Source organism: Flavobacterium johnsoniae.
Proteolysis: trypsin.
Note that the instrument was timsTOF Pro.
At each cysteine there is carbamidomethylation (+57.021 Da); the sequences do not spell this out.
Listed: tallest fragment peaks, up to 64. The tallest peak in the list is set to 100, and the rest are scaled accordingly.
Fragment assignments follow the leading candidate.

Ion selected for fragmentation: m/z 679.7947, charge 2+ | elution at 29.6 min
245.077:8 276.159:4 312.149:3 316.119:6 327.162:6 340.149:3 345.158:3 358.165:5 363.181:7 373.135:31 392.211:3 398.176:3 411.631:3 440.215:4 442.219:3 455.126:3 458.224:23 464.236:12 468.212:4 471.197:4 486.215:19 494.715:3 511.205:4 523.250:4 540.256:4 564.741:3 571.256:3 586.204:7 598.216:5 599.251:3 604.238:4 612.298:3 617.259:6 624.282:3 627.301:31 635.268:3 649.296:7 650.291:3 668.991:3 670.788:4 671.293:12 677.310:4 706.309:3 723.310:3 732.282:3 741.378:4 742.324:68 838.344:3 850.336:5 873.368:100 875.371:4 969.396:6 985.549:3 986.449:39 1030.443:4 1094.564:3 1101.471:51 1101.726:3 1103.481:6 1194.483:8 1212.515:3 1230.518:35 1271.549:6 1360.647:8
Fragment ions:
276.159  y2
363.181  y3
464.236  y4
627.301  y5
742.324  y6
873.368  y7
986.449  y8
1101.471  y9
1230.518  y10
373.135  b4
486.215  b5
617.259  b6
732.282  b7
1212.515  y10-18
468.212  b5-18
599.251  b6-18
1194.483  b11-18
458.224  a5
670.788  precursor-18^2
245.077  int. ED
Top hit: GAEDLMDYTSEK
Match probability: 99%
Formula: C56H87N13O24S
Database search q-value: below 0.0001
From protein: NADH dehydrogenase subunit E (SAMN05444388_101708, A0A1M5H561)
Residues: 102-113
Species: Flavobacterium johnsoniae
Measured neutral mass: 1357.575 Da
Residues whose order the peaks leave open: G1-A2, E11-K12